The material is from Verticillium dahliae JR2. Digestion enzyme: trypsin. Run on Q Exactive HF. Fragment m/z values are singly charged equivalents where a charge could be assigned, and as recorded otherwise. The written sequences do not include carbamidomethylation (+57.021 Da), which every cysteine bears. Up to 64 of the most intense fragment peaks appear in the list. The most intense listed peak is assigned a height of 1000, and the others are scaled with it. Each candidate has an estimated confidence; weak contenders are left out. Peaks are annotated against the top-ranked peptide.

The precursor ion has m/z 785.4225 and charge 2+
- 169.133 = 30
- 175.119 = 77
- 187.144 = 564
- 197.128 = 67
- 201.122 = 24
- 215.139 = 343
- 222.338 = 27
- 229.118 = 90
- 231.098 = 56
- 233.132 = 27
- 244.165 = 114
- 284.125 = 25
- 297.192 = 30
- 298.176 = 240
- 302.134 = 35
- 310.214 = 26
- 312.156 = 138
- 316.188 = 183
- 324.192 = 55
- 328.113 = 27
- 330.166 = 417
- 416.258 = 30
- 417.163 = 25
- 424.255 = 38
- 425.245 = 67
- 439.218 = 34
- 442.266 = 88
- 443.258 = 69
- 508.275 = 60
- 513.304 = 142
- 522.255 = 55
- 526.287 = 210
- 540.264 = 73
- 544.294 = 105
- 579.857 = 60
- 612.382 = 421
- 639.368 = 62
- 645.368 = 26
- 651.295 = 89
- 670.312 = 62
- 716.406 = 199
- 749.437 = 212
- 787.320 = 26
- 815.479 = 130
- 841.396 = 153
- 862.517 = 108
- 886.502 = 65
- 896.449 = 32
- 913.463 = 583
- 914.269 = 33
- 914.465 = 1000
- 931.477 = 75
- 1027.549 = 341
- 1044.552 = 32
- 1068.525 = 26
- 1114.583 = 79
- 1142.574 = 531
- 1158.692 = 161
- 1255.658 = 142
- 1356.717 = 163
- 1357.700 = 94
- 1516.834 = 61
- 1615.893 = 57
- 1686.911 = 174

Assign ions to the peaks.
913.463 is y9; 187.144 is a2; 330.166 is int(TLD); 215.139 is b2; 298.176 is b3-H2O; 526.287 is b5-H2O; 316.188 is b3; 513.304 is y5; 312.156 is int(TLD-H2O); 244.165 is y2; 544.294 is b5; 442.266 is y4; 197.128 is b2-H2O; 639.368 is b6-H2O; 424.255 is y4-H2O; 284.125 is int(DAP)

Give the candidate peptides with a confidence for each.
  TLTLDLPTSDAPTPK (confidence 0.99)

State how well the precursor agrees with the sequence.
Since the calculated m/z is 785.4222, the error works out to +0.4 ppm.

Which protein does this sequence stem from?
CORD and CS domain-containing protein (BJF96_g4801, A0AA44WHY8), residues 248 to 262 (shared; other genes: 1).

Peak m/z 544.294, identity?
What appears at m/z 544.294 is b5, namely the first 5 residues (TLTLD), charge 1+.

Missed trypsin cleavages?
No, none.